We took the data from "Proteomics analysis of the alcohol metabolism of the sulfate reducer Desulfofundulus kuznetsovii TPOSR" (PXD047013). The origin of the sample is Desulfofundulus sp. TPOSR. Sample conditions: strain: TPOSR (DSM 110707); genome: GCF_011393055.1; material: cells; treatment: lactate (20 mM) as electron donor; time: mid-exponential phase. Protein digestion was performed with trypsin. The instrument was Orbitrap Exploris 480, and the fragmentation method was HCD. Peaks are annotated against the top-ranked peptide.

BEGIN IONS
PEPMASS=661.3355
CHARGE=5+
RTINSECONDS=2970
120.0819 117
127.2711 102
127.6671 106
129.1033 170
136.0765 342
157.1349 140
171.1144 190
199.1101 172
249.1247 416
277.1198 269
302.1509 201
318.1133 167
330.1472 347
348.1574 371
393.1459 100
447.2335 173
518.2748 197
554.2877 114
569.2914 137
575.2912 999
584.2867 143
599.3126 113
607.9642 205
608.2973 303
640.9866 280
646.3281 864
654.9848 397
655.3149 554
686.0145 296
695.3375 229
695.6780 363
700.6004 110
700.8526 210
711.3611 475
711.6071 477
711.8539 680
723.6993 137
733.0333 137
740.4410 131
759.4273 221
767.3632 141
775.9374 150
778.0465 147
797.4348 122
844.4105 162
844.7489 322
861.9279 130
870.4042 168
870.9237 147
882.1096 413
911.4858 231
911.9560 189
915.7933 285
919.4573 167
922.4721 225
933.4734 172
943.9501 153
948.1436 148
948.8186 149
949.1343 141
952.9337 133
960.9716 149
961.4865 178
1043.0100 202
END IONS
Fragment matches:
* 120.0819 = imm(F)
* 136.0765 = imm(Y)
* 249.1247 = a2+
* 277.1198 = b2+
* 330.1472 = b3-H2O+
* 348.1574 = b3+
* 447.2335 = y4+
* 518.2748 = y5+
* 575.2912 = y6+
* 646.3281 = y7+
* 844.4105 = y24+++
* 844.7489 = y24+++ 13C
* 882.1096 = y25+++
* 915.7933 = y26+++
* 922.4721 = y9+
* 933.4734 = y18++
* 948.1436 = y27+++
First choice: EFALPTLSIEGLKSLYDTGHAVYLAGAGNTR with a calcium ion in place of two protons (+37.947 Da); the site is not settled
Conf.: weak
Alternatives: -
Observed mass: 3301.641 Da